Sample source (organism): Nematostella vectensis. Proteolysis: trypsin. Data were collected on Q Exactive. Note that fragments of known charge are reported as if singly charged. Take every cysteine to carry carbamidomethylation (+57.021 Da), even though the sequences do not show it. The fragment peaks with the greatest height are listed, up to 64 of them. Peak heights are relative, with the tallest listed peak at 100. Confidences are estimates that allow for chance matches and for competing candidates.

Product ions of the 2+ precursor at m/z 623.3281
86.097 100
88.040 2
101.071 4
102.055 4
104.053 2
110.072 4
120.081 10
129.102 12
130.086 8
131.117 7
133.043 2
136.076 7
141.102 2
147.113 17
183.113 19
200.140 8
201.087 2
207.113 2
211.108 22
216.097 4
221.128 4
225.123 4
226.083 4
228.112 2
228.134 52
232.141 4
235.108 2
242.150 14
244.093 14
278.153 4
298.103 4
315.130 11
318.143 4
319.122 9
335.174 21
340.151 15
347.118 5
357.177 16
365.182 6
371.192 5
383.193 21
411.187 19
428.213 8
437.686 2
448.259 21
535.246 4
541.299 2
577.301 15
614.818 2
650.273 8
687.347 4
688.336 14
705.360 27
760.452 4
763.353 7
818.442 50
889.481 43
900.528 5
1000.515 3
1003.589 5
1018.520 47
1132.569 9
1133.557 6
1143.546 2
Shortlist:
* LNEALQELGMK	near certain, 99%
Chemical formula: C53H92N14O18S | Calculated monoisotopic mass: 1244.6435 Da | Intensity explained: 79% | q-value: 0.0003 | Protein's organism: Nematostella vectensis | Precursor neutral mass: 1244.642 Da
Peak identities:
86.097 100 Imm-L/I
88.040 2 unknown
101.071 4 Imm-Q
102.055 4 Imm-E
104.053 2 Imm-M
110.072 4 unknown
120.081 10 unknown
129.102 12 y1-H2O
130.086 8 y1-NH3
131.117 7 unknown
133.043 2 unknown
136.076 7 unknown
141.102 2 unknown
147.113 17 y1
183.113 19 unknown
200.140 8 a2
201.087 2 internal EA
207.113 2 unknown
211.108 22 b2-NH3
216.097 4 internal NE-CO
221.128 4 unknown
225.123 4 unknown
226.083 4 internal NE-H2O
228.112 2 unknown
228.134 52 b2
232.141 4 unknown
235.108 2 unknown
242.150 14 internal LQ
244.093 14 internal NE
278.153 4 y2
298.103 4 unknown
315.130 11 internal NEA
318.143 4 unknown
319.122 9 unknown
335.174 21 y3
340.151 15 b3-NH3
347.118 5 unknown
357.177 16 b3
365.182 6 unknown
371.192 5 internal LQE
383.193 21 unknown
411.187 19 b4-NH3
428.213 8 b4
437.686 2 unknown
448.259 21 y4
535.246 4 unknown
541.299 2 b5
577.301 15 y5
614.818 2 precursor-NH3++
650.273 8 unknown
687.347 4 y6-H2O
688.336 14 y6-NH3
705.360 27 y6
760.452 4 unknown
763.353 7 unknown
818.442 50 y7
889.481 43 y8
900.528 5 unknown
1000.515 3 y9-H2O
1003.589 5 unknown
1018.520 47 y9
1132.569 9 y10
1133.557 6 unknown
1143.546 2 unknown